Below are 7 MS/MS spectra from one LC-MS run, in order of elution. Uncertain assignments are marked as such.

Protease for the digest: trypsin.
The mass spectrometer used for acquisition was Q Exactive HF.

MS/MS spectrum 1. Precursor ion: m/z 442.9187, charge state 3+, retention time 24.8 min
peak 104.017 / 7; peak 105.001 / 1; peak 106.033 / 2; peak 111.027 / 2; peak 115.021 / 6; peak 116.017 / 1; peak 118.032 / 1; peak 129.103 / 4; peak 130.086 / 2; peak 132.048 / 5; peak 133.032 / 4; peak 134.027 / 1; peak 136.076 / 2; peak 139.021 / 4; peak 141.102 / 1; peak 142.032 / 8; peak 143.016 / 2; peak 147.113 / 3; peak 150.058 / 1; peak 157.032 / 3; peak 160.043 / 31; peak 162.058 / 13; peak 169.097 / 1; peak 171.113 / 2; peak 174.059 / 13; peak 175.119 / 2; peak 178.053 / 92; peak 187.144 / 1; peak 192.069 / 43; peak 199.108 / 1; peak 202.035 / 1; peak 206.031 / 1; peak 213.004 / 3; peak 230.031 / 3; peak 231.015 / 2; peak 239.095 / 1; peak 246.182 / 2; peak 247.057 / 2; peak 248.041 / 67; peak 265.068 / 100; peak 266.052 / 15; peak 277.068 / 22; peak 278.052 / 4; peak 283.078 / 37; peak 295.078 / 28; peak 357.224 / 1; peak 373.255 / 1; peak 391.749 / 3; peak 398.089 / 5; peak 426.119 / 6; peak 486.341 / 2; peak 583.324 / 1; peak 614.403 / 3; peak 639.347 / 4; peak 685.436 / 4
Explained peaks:
| m/z | ion |
|---|---|
| 129.103 | y1-H2O |
| 130.086 | y1-NH3 |
| 147.113 | y1 |
| 246.182 | y2 |
| 357.224 | b3 |
| 583.324 | b5 |
Assignment: TRVPELEQQVK
ID confidence: 90%
Lower-ranked matches: none in contention
PTMs: none; Calculated monoisotopic mass: 1325.7303 Da; Mass error: +3.0 ppm; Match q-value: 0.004; Observed mass: 1325.734 Da; Residues the ladder does not order: T1-V3, P4-E5, L6-Q9
Likely co-fragmented peptide: TPAQIVVR (2+), giving y1 175.119, b2 199.108, y3 373.255, y4 486.341, y5 614.403, y6 685.436

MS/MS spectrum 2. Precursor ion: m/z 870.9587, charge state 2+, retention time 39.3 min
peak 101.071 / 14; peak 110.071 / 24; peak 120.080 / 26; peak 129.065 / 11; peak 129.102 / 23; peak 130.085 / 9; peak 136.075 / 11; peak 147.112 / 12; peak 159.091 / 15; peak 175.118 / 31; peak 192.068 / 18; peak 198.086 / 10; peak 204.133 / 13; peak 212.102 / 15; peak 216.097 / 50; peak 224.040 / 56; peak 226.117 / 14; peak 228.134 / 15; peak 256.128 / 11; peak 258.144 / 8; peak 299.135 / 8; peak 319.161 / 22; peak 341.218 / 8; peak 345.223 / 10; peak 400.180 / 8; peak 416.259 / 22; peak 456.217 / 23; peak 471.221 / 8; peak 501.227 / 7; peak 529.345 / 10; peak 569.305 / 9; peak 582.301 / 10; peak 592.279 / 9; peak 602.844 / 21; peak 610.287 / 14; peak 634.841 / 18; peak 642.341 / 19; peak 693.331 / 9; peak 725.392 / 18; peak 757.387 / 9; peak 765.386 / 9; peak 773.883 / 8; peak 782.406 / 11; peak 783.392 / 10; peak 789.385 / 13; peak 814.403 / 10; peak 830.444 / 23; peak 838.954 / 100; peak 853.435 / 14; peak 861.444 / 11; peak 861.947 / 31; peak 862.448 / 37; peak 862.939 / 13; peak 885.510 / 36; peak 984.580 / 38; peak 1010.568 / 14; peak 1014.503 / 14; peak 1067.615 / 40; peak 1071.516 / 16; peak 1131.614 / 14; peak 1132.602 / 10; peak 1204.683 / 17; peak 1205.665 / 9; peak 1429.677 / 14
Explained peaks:
| m/z | ion |
|---|---|
| 110.071 | imm. H |
| 175.118 | y1 |
| 228.134 | b2 |
| 345.223 | y3 |
| 416.259 | y4 |
| 529.345 | y5 |
| 582.301 | a6 |
| 592.279 | b6-H2O |
| 602.844 | y11-CH4SO^2 |
| 610.287 | b6 |
| 634.841 | y11^2 |
| 693.331 | b7-CH4SO |
| 725.392 | y14-CH4SO^2 |
| 757.387 | y14^2 |
| 814.403 | y15^2 |
| 838.954 | p-CH4SO^2 |
| 861.947 | p-H2O^2 |
| 862.448 | p-NH3^2 |
| 885.510 | y8 |
| 984.580 | y9 |
| 1067.615 | y10-CH4SO |
| 1131.614 | y10 |
| 1204.683 | y11-CH4SO |
Assignment: LNGSTHM(ox)VNELIAGLR
ID confidence: 99%
Lower-ranked matches: none in contention
PTMs: oxidation on M7; Calculated monoisotopic mass: 1739.8989 Da; Mass error: +2.3 ppm; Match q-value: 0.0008; Observed mass: 1739.903 Da; Residues the ladder does not order: G3-T5, N9-L11, G14-L15

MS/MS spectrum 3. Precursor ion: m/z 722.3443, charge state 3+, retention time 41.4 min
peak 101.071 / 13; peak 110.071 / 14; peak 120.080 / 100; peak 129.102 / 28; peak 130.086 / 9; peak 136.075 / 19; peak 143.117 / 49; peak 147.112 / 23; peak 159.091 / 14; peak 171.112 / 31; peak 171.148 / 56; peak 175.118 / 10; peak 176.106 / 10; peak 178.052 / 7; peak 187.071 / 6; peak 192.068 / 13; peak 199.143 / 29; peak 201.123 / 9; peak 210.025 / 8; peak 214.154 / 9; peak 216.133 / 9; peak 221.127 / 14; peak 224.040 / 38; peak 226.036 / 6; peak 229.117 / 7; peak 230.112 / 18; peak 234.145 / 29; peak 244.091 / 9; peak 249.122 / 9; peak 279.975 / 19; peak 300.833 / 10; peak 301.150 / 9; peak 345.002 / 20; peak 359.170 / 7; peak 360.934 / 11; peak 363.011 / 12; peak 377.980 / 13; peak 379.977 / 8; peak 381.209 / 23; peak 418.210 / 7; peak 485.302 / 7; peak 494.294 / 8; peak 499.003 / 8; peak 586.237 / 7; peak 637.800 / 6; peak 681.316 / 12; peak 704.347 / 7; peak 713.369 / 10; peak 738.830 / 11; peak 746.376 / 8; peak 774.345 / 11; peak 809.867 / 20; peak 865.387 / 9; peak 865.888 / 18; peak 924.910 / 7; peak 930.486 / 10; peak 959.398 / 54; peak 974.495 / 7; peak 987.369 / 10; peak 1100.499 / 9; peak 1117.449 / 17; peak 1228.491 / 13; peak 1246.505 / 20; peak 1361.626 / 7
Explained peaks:
| m/z | ion |
|---|---|
| 101.071 | imm. Q |
| 110.071 | imm. H |
| 120.080 | imm. F |
| 129.102 | y1-H2O |
| 130.086 | y1-NH3 |
| 143.117 | a2 |
| 147.112 | y1 |
| 171.112 | b2 |
| 216.133 | y2-H2O |
| 234.145 | y2 |
| 301.150 | internal TQA |
| 381.209 | y3 |
| 494.294 | y4 |
| 637.800 | y11^2 |
| 681.316 | y12^2 |
| 738.830 | y13^2 |
| 774.345 | y14^2 |
| 809.867 | y15^2 |
| 865.387 | y16-NH3^2 |
| 865.888 | y16-NH3^2 13C |
| 1361.626 | y12 |
Assignment: AVFTQAADSDNDHDLALFSK
ID confidence: 99%
Lower-ranked matches: none in contention
PTMs: none; Calculated monoisotopic mass: 2164.0073 Da; Mass error: +1.8 ppm; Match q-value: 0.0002; Observed mass: 2164.011 Da; Residues the ladder does not order: A1-V2, F3-Q5, D10-A16

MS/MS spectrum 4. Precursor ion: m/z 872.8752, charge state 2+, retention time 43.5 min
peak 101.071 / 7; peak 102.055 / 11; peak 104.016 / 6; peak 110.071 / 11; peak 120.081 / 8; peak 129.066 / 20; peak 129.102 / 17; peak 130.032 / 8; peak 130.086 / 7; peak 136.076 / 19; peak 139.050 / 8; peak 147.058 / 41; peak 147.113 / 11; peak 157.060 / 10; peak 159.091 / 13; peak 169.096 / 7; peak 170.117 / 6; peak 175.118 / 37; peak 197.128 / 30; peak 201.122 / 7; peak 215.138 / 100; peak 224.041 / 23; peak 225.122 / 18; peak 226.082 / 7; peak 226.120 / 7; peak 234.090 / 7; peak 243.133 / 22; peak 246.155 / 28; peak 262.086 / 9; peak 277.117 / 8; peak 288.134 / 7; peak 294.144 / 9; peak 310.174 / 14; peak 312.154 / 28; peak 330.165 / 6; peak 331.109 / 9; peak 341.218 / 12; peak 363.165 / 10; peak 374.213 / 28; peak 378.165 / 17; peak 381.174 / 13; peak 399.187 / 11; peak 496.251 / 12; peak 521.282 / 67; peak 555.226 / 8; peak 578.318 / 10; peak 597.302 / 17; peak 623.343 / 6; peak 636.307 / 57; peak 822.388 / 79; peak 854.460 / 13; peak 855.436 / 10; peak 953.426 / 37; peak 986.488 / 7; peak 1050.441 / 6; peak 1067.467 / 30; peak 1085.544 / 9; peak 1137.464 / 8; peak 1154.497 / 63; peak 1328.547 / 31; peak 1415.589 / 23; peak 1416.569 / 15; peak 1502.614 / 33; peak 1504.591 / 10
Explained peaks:
| m/z | ion |
|---|---|
| 101.071 | imm. Q |
| 102.055 | a1 |
| 120.081 | imm. F |
| 159.091 | imm. W |
| 175.118 | y1 |
| 201.122 | internal IS |
| 215.138 | a2 |
| 225.122 | b2-H2O |
| 234.090 | internal SC[+71.0371]-CO |
| 243.133 | b2 |
| 246.155 | y2 |
| 262.086 | internal SC[+71.0371] |
| 312.154 | b3-H2O |
| 330.165 | b3 |
| 374.213 | y3 |
| 399.187 | b4-H2O |
| 521.282 | y4 |
| 636.307 | y5 |
| 822.388 | y6 |
| 953.426 | y7 |
| 1050.441 | y8-NH3 |
| 1067.467 | y8 |
| 1154.497 | y9 |
| 1328.547 | y10 |
| 1415.589 | y11 |
| 1502.614 | y12 |
Assignment: EISSC[+71.0371]SNMWDFQAR
ID confidence: 90%
Lower-ranked matches: none in contention
Observed mass: 1743.736 Da

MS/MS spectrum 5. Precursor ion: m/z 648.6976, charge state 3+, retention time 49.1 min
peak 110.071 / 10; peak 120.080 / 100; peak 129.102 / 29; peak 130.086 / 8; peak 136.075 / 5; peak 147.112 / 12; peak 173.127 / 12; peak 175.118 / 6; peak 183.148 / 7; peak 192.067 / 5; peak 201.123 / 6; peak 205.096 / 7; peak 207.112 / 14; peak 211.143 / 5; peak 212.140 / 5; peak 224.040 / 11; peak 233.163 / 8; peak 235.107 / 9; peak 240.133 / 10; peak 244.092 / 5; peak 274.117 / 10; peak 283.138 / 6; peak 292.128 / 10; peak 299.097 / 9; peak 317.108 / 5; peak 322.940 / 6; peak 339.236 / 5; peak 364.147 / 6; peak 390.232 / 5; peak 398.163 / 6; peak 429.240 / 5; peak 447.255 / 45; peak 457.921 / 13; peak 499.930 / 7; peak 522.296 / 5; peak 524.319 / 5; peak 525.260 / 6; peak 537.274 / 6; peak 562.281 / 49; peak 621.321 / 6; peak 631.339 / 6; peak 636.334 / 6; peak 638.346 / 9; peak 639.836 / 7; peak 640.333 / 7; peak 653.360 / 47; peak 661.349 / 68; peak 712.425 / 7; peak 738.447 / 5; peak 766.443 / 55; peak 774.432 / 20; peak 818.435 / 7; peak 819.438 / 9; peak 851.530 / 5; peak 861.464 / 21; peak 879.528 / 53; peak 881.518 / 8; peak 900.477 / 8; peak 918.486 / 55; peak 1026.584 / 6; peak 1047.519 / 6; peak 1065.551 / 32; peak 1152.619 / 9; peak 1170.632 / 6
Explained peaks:
| m/z | ion |
|---|---|
| 120.080 | imm. F |
| 129.102 | y1-H2O |
| 130.086 | y1-NH3 |
| 147.112 | y1 |
| 173.127 | internal SL-CO |
| 183.148 | internal PL-CO |
| 201.123 | internal SL |
| 205.096 | internal FG |
| 211.143 | internal PL |
| 244.092 | internal NE |
| 274.117 | internal FGS-H2O |
| 292.128 | internal FGS |
| 317.108 | internal DGGS |
| 339.236 | b3 |
| 390.232 | y4 |
| 429.240 | y5-H2O |
| 447.255 | y5 |
| 524.319 | b5 |
| 562.281 | y6 |
| 636.334 | b6-NH3 |
| 638.346 | internal PLANEL |
| 653.360 | b6 |
| 661.349 | y7 |
| 738.447 | a7 |
| 766.443 | b7 |
| 774.432 | y8 |
| 851.530 | a8 |
| 861.464 | y9 |
| 879.528 | b8 |
| 900.477 | y10-H2O |
| 918.486 | y10 |
| 1065.551 | y11 |
Assignment: KPLANELLFGSLVDGGSVK
ID confidence: 99%
Lower-ranked matches: none in contention
PTMs: none; Calculated monoisotopic mass: 1943.0728 Da; Mass error: -0.9 ppm; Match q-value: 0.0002; Observed mass: 1943.071 Da; Residues the ladder does not order: K1-L3, A4-N5, G16-V18

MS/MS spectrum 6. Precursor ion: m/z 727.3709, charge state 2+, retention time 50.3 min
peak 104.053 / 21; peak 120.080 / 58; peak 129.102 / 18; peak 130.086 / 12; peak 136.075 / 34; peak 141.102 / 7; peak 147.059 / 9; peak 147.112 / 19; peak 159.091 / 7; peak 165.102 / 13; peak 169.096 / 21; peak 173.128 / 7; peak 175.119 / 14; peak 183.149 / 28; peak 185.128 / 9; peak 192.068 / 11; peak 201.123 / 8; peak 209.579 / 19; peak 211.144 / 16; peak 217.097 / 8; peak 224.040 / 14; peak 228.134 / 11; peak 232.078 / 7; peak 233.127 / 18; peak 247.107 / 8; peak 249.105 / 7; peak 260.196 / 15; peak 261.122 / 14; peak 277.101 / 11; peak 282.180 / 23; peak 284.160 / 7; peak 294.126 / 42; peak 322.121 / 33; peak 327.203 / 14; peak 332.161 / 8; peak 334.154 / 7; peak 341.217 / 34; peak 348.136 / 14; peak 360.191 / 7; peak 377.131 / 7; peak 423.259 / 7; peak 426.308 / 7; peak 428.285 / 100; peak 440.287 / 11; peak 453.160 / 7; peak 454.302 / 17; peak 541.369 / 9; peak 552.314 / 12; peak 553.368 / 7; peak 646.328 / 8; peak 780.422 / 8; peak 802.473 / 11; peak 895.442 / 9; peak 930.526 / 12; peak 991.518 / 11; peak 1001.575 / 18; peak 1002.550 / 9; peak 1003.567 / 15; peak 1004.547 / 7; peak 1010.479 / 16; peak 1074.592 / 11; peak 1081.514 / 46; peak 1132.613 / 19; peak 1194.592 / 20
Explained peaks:
| m/z | ion |
|---|---|
| 104.053 | imm. M |
| 120.080 | imm. F |
| 129.102 | y1-H2O |
| 130.086 | y1-NH3 |
| 147.112 | y1 |
| 260.196 | y2 |
| 282.180 | internal LPA |
| 294.126 | a2 |
| 322.121 | b2 |
| 377.131 | internal C[+71.0371]MA |
| 428.285 | y4 |
| 453.160 | b3 |
| 541.369 | y5 |
| 802.473 | y7 |
| 1001.575 | y9 |
| 1132.613 | y10 |
Assignment: FC[+71.0371]MAQNFLPAIK
ID confidence: 60%
Lower-ranked matches: FC[+71.0371]MAQNFIPAIK [30%]
The I/L forms fit the peaks equally well.
Observed mass: 1452.727 Da

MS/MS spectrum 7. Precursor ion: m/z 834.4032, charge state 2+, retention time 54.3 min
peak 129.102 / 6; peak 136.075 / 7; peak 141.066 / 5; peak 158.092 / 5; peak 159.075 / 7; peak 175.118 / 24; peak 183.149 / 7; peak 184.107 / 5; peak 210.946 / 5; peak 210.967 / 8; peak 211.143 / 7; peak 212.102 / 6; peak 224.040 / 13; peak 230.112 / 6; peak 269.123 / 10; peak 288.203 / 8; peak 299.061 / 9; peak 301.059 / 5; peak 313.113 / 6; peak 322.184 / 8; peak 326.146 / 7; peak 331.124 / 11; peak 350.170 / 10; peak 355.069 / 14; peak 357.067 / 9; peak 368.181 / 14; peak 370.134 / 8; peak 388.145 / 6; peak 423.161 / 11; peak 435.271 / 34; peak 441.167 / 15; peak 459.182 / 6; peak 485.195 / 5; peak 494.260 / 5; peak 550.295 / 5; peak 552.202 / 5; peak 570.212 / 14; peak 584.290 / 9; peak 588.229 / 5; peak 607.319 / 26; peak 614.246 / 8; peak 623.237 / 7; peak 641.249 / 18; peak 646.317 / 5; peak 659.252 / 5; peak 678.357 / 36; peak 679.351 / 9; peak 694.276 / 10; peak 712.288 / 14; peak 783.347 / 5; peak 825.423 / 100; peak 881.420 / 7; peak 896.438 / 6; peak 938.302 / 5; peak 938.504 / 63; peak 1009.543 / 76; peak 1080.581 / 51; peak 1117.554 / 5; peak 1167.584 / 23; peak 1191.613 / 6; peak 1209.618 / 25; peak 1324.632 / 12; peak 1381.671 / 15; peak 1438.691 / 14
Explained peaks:
| m/z | ion |
|---|---|
| 141.066 | internal GT-H2O |
| 158.092 | y1-NH3 |
| 159.075 | internal GT |
| 175.118 | y1 |
| 212.102 | b3-H2O |
| 230.112 | b3 |
| 269.123 | b4-H2O |
| 322.184 | y2 |
| 326.146 | b5-H2O |
| 331.124 | internal TGGD |
| 435.271 | y3 |
| 441.167 | b6-H2O |
| 459.182 | b6 |
| 550.295 | y4 |
| 570.212 | b7-H2O |
| 588.229 | b7 |
| 607.319 | y5 |
| 641.249 | b8-H2O |
| 659.252 | b8 |
| 678.357 | y6 |
| 712.288 | b9-H2O |
| 825.423 | y7 |
| 938.504 | y8 |
| 1009.543 | y9 |
| 1080.581 | y10 |
| 1191.613 | y11-H2O |
| 1209.618 | y11 |
| 1324.632 | y12 |
| 1381.671 | y13 |
| 1438.691 | y14 |
Assignment: AGTGGDEAAIFAGDLFR
ID confidence: 99%
Lower-ranked matches: none in contention
PTMs: none; Calculated monoisotopic mass: 1666.7951 Da; Mass error: -1.9 ppm; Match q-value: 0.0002; Observed mass: 1666.792 Da; Residues the ladder does not order: A1-T3